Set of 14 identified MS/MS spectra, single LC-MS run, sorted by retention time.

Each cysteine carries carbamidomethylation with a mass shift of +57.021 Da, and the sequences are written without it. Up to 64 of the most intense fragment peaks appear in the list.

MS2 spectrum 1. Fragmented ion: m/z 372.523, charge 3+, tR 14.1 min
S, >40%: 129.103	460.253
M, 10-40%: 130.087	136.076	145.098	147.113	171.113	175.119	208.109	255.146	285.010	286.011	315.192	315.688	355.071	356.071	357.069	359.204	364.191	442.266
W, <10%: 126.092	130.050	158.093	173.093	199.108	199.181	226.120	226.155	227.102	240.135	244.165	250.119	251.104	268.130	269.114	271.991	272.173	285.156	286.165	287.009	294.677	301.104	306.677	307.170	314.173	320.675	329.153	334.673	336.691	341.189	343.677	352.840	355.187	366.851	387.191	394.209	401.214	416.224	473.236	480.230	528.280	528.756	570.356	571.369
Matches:
#1 RGDTERPER (confidence 90%)
Modifications: none | Calculated monoisotopic mass: 1114.5479 Da | Intensity explained: 11% | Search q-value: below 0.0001
Peak assignments: y1 (175.119), y3 (401.214), y6²⁺ (394.209), precursor-NH3³⁺ (366.851), b3 (329.153), y8²⁺ (480.230), y1-NH3 (158.093), y5²⁺ (343.677), y5-H2O²⁺ (334.673)

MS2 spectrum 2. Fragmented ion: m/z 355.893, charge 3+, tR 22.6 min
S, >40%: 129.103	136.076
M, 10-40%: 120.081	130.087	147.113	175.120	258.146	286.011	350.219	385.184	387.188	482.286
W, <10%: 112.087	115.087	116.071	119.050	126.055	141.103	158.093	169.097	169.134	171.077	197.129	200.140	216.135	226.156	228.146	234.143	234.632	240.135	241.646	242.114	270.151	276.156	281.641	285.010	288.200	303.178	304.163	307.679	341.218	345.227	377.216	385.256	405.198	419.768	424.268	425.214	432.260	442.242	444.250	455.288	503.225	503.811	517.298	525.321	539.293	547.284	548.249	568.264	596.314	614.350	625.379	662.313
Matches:
#1 RAPVTRPIR (confidence 99%)
Modifications: none | Calculated monoisotopic mass: 1064.6567 Da | Intensity explained: 17% | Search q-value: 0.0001
Peak assignments: y1 (175.120), precursor-NH3³⁺ (350.219), y3 (385.256), y7²⁺ (419.768), b2 (228.146), b6²⁺ (341.218), y5-NH3 (625.379), y8²⁺ (455.288), immonium R-NH3 (112.087), b4 (424.268), y1-NH3 (158.093), b5 (525.321), y2 (288.200)

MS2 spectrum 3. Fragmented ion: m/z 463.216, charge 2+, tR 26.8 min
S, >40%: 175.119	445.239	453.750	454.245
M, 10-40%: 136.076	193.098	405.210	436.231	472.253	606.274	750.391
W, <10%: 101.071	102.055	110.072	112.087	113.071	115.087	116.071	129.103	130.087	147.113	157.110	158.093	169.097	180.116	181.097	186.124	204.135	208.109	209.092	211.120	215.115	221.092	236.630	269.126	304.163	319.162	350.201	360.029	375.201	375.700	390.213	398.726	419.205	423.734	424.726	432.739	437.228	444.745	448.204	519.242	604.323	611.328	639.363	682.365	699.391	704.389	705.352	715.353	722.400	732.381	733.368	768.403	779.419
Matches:
#1 GYVSAEDGK (confidence 90%)
Modifications: none | Calculated monoisotopic mass: 924.4189 Da | Intensity explained: 14% | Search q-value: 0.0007
Peak assignments: a2 (193.098), y6 (606.274), immonium Y (136.076), b2 (221.092), y1-H2O (129.103), y2 (204.135), y1 (147.113), y3 (319.162), y5 (519.242), immonium E (102.055), y2-H2O (186.124), y1-NH3 (130.087), y4 (448.204)

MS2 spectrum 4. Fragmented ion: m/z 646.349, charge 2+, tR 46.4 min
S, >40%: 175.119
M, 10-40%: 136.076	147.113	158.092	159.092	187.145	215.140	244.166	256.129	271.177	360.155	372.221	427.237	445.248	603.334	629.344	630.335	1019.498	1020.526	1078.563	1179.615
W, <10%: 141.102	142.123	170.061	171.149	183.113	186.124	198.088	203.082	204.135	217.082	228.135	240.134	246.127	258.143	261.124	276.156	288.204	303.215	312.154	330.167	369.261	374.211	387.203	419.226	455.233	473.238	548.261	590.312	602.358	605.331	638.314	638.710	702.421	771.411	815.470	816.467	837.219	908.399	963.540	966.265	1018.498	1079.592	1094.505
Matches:
#1 ITDFNVTEKPK (confidence 99%)
Modifications: none | Calculated monoisotopic mass: 1290.6820 Da | Intensity explained: 15% | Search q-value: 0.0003
Peak assignments: y1 (147.113), a2 (187.145), b2 (215.140), y2 (244.166), y5 (602.358), b3-H2O (312.154), b3 (330.167), y7 (815.470)

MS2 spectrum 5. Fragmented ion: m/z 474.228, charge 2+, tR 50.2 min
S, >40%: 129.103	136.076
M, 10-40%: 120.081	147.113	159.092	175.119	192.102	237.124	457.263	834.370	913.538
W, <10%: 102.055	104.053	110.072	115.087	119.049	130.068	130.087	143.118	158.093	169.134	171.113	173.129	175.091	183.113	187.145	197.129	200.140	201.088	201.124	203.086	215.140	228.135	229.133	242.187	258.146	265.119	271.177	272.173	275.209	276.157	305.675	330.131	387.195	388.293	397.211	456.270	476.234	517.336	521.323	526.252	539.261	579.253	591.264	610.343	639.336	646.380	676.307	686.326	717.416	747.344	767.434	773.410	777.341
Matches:
#1 LGWDAEEK (confidence 90%)
Modifications: none | Calculated monoisotopic mass: 946.4396 Da | Intensity explained: 31% | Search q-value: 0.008
Peak assignments: y1-H2O (129.103), y7 (834.370), immonium W (159.092), y1 (147.113), y1-NH3 (130.087), y4 (476.234), y5 (591.264), immonium E (102.055), a2 (143.118), y2 (276.157), y6 (777.341), b2 (171.113), y2-H2O (258.146)

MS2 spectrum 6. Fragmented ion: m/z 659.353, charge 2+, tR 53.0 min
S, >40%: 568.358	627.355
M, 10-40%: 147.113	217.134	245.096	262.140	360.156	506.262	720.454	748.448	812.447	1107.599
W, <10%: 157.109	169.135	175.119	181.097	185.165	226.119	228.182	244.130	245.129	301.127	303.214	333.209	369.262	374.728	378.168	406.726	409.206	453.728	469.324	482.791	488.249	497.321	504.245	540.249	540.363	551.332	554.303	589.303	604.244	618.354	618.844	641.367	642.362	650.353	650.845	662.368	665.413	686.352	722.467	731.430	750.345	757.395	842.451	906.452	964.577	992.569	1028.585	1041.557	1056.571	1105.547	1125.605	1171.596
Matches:
#1 RVLGAAPM[+15.9949]PFDK (confidence 99%)
Modifications: oxidation on M8 | Calculated monoisotopic mass: 1316.6911 Da | Intensity explained: 75% | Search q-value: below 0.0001
Peak assignments: precursor-CH4SO²⁺ (627.355), b6 (568.358), y4 (506.262), b8 (812.447), b8-CH4SO (748.448), y2 (262.140), y1 (147.113), internal PFD (360.156), b11-CH4SO (1107.599), a6 (540.363), b7²⁺ (333.209), b10-CH4SO (992.569), b5 (497.321), y6-CH4SO (686.352), b11 (1171.596), y6 (750.345), y3 (409.206), b8²⁺ (406.726), y4-H2O (488.249), y2-H2O (244.130), precursor-NH3²⁺ (650.845), b10 (1056.571), b6-NH3 (551.332), b7 (665.413), a5 (469.324), internal PM[+15.9949]PFD (604.244), precursor-H2O²⁺ (650.353), a2 (228.182), y5-CH4SO (589.303), b3 (369.262)

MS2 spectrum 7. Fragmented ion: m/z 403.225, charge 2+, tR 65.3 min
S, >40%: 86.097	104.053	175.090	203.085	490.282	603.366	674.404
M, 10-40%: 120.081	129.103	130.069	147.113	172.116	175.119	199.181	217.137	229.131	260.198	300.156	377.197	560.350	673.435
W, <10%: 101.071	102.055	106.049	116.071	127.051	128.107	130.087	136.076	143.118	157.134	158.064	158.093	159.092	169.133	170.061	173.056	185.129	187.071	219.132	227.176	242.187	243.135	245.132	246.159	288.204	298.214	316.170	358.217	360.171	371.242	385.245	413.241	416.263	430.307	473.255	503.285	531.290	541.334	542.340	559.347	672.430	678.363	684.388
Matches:
#1 MAILMAR (confidence 99%)
Modifications: none | Calculated monoisotopic mass: 804.4350 Da | Intensity explained: 73% | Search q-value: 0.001
Peak assignments: immonium M (104.053), immonium L/I (86.097), y4 (490.282), y6 (674.404), y5 (603.366), a2 (175.090), b2 (203.085), internal LM-CO (217.137), y1 (175.119), y3 (377.197), y2-NH3 (229.131), internal IL-CO (199.181), y3-NH3 (360.171), b3 (316.170), internal IL (227.176), internal AI-CO (157.134), internal LM (245.132), y2 (246.159), y1-NH3 (158.093), internal AI (185.129), internal AIL (298.214), y4-NH3 (473.255), internal ILM (358.217)

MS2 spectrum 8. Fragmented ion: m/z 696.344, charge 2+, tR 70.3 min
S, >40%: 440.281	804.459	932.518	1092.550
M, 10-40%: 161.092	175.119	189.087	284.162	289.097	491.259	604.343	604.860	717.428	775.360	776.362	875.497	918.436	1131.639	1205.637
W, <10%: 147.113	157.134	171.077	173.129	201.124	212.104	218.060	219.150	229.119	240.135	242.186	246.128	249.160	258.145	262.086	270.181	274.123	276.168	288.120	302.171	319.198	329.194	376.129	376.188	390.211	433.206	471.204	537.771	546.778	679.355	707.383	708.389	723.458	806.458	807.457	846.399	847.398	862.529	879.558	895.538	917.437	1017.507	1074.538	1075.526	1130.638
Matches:
#1 LDFVAAPTGEESR (confidence 90%)
Modifications: none | Calculated monoisotopic mass: 1390.6729 Da | Intensity explained: 7% | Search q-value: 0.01
Peak assignments: y1 (175.119), y7 (775.360), y9 (917.437), b3 (376.188), b2 (229.119), y8 (846.399), a2 (201.124)

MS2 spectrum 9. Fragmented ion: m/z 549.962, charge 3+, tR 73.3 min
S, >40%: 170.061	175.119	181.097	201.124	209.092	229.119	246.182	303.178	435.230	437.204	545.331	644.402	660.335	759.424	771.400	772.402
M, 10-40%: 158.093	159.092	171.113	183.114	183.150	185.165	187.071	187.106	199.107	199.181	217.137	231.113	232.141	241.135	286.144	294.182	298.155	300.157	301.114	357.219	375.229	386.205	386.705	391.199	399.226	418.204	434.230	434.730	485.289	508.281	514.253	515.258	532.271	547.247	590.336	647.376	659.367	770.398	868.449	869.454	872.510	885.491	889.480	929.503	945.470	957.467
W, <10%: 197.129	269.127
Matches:
#1 KVAQYLGEVLEDQR (confidence 90%)
Modifications: none | Calculated monoisotopic mass: 1646.8628 Da | Intensity explained: 15% | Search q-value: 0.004
Peak assignments: y1 (175.119), y2 (303.178), y5 (660.335), y4 (547.247), b8 (889.480), y3 (418.204), y8 (945.470), y1-NH3 (158.093), b5 (590.336)

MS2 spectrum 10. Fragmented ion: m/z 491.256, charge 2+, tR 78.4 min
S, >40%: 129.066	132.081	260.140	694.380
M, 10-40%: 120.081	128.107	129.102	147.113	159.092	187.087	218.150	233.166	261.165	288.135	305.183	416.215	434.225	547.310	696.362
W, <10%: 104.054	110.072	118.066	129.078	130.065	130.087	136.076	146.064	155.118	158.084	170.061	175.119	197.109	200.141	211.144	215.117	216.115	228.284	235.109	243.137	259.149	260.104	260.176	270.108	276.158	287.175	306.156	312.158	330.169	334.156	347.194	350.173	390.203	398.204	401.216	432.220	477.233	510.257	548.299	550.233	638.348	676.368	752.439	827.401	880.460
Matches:
#1 TWFLESAK (confidence 99%)
Modifications: none | Calculated monoisotopic mass: 980.4967 Da | Intensity explained: 60% | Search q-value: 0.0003
Peak assignments: a2 (260.140), y6 (694.380), y3 (305.183), b2 (288.135), y5 (547.310), immonium F (120.081), y4 (434.225), y1 (147.113), immonium W (159.092), y1-H2O (129.102), y2 (218.150), y4-H2O (416.215), y2-H2O (200.141), internal FLE (390.203), y1-NH3 (130.087), y6-H2O (676.368), y7-NH3²⁺ (432.220), y7 (880.460), y3-H2O (287.175), internal LES-H2O (312.158), internal FLES (477.233), internal LES (330.169), internal WF (334.156)

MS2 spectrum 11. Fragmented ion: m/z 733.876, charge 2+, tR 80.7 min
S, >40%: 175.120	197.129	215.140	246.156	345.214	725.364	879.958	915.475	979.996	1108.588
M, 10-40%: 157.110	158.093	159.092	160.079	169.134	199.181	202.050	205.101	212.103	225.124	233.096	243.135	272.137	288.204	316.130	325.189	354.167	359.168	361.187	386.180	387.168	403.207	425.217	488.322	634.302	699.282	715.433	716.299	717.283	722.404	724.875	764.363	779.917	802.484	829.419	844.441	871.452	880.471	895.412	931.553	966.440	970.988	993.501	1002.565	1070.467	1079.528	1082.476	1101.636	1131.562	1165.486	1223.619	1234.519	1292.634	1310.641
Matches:
#1 RSDYELMALVNR (confidence 99%)
Modifications: none | Calculated monoisotopic mass: 1465.7347 Da | Intensity explained: 30% | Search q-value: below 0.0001
Peak assignments: y1 (175.120), precursor-NH3²⁺ (725.364), y9 (1108.588), b3 (359.168), b8 (966.440), y11 (1310.641), y2-NH3 (272.137), precursor-H2O²⁺ (724.875), y1-NH3 (158.093), b9 (1079.528), b11 (1292.634), b6 (764.363), y1-H2O (157.110), b7 (895.412), y10 (1223.619)
Further peaks fit a co-eluting peptide: ELEAAEDRADVAESNLSLIR, charge 3, m/z 734.38; its peaks: b2 (243.135), y2 (288.204), y4 (488.322), y7 (802.484), y9 (1002.565), y10 (1101.636)

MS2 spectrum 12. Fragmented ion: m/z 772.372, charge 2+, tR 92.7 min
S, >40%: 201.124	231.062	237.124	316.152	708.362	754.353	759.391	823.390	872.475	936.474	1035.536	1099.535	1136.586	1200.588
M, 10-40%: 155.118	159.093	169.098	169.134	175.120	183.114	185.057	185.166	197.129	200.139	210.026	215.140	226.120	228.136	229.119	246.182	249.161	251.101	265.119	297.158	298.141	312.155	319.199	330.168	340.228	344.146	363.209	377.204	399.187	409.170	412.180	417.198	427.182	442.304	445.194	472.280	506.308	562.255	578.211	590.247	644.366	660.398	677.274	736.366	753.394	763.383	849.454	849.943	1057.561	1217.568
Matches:
#1 DDLTYLDSDM[+15.9949]LVK (confidence 90%)
Modifications: oxidation on M10 | Calculated monoisotopic mass: 1542.7123 Da | Intensity explained: 50% | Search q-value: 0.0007
Peak assignments: y8 (936.474), y10 (1200.588), y7 (823.390), b2 (231.062), y10-CH4SO (1136.586), y9 (1099.535), a3 (316.152), y9-CH4SO (1035.536), y8-CH4SO (872.475), y7-CH4SO (759.391), y6 (708.362), b4-H2O (427.182), b3 (344.146), b4 (445.194), y6-CH4SO (644.366), internal DLT-H2O (312.155), internal DLT (330.168), b5-H2O (590.247), a4 (417.198), y4-CH4SO (442.304), y2 (246.182)

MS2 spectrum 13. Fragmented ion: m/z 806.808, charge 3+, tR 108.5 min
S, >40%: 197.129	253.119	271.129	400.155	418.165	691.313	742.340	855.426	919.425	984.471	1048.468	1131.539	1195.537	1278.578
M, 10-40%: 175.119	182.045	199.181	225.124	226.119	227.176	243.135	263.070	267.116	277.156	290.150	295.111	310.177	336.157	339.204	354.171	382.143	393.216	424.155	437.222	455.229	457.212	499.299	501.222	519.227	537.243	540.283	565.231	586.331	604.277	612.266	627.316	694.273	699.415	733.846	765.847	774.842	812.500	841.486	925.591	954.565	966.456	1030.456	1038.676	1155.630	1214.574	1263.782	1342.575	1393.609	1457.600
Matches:
#1 KEVVVSAGAINSPQLLLLSGIGPR (confidence 90%)
Modifications: none | Calculated monoisotopic mass: 2417.4006 Da | Intensity explained: 12% | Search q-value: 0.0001
Peak assignments: y8 (812.500), y7 (699.415), y6 (586.331), y9 (925.591), y12 (1263.782), y5 (499.299), y10 (1038.676), b9 (841.486), b12 (1155.630), y1 (175.119), b10 (954.565), b3-H2O (339.204)

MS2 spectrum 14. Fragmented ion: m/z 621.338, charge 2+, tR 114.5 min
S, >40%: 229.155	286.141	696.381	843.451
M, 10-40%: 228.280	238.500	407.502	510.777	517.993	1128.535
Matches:
#1 GDLLFFIFNR (confidence 90%)
Modifications: none | Calculated monoisotopic mass: 1240.6604 Da | Intensity explained: 52% | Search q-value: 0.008
Peak assignments: y6 (843.451), y5 (696.381), b3 (286.141)

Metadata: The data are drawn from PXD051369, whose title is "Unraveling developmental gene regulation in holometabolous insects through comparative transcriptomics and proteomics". organism=Bombyx mori. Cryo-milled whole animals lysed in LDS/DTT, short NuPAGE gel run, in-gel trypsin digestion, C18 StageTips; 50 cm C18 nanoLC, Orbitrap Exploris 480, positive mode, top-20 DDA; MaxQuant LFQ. Recorded for this sample: material: whole animal; time: pupa, day 3 post-pupation; stage: pupa. Digestion was done with trypsin. The instrument in this experiment was Orbitrap Exploris 480; ions were fragmented by HCD.